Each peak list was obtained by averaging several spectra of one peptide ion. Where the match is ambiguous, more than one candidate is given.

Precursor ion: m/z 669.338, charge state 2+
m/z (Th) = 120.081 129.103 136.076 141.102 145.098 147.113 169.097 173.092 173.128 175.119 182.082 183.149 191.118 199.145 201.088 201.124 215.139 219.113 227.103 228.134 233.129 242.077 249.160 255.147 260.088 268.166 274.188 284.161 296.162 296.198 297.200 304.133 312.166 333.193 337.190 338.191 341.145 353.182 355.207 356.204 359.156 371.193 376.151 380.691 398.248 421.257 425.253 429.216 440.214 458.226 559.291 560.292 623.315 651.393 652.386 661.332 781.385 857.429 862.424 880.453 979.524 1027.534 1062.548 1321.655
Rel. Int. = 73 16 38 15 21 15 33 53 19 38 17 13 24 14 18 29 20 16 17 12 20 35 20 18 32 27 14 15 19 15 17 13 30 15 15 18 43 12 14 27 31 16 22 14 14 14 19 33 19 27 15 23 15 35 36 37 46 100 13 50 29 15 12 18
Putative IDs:
1) DGSVVVLGYTD(+57.02)R (prob. 90%)
Modifications: carbamidomethylation on D11 | Elemental formula: C57H92N16O21 | Bonds covered: 5 of 11 | Source protein: Outer membrane protein A (ompA, P0A910) | Species: Escherichia coli | Stretches of unproven order: D1-S3, L7-D11
Marked peaks: 175.119 y1, 781.385 y6, 880.453 y7, 979.524 y8, 260.088 b3, 359.156 b4, 458.226 b5, 242.077 b3-H2O, 341.145 b4-H2O, 440.214 b5-H2O, 136.076 imm(Y)

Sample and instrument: Species: Escherichia coli. MS2 fragmentation method: HCD.